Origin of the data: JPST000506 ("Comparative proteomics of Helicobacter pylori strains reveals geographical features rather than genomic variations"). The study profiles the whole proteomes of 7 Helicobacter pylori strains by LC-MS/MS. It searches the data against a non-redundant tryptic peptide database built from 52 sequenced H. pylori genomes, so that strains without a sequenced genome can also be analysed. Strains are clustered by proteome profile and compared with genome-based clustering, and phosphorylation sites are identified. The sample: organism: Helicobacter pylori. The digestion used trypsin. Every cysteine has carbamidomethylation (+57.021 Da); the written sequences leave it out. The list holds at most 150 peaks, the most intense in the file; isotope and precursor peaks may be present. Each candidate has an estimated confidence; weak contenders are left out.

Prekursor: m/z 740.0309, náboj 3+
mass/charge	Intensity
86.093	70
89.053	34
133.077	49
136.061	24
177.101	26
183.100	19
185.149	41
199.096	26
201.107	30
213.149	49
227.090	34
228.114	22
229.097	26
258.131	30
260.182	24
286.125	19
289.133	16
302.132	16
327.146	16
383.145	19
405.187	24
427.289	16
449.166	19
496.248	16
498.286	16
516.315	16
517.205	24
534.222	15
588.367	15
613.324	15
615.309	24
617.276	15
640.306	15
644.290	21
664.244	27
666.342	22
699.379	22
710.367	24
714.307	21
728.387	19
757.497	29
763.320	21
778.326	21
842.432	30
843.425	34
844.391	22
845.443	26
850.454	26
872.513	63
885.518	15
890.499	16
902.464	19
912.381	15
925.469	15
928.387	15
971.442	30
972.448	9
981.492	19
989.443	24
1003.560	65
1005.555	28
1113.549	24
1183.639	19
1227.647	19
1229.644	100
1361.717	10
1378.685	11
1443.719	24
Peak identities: nothing assigned
ID: unknown
Measured neutral mass: 2217.071 Da